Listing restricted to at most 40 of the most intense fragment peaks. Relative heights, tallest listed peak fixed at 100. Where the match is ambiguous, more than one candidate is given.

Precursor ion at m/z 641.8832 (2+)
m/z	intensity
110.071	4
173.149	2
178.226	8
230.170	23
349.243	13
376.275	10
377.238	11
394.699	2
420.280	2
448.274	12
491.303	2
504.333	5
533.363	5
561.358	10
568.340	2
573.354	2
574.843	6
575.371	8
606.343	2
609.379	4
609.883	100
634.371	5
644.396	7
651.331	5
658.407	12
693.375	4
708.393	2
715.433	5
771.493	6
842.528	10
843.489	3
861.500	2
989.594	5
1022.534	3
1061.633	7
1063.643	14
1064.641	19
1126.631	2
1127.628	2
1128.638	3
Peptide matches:
- [TMT6plex]-FALM[Oxidation]AQK[TMT6plex], 99%
Mods: a TMT 6/10/11-plex tag on the N-terminus, oxidation on M4 and a TMT 6/10/11-plex tag on K7
Formula: C53[13C]8H101N11[15N]2O14S
Theoretical neutral mass: 1281.7521 Da
Matched intensity: 70%
Backbone bonds with an ion: 6 of 6
Protein: Complex I assembly factor ACAD9, mitochondrial (Acad9, B1WC61)
Position in protein: 350-356
Taxon: Rattus norvegicus
Measured neutral mass: 1281.752 Da
Order not fixed by the main ion series: none
Ions assigned:
230.170: whole tag
349.243: a1
376.275: y1
377.238: b1
420.280: a2
448.274: b2
504.333: y2
533.363: a3
561.358: b3
575.371: y3
609.883: prec-CH4SO++
644.396: b4-CH4SO
658.407: y4-CH4SO
708.393: b4
715.433: b5-CH4SO
771.493: y5-CH4SO
842.528: y6-CH4SO
843.489: b6-CH4SO

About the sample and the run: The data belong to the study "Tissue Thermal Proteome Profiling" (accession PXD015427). Sample from Rattus norvegicus. The protease used was trypsin. The peptide ions were fragmented by HCD; the mass spectrometer was Q Exactive.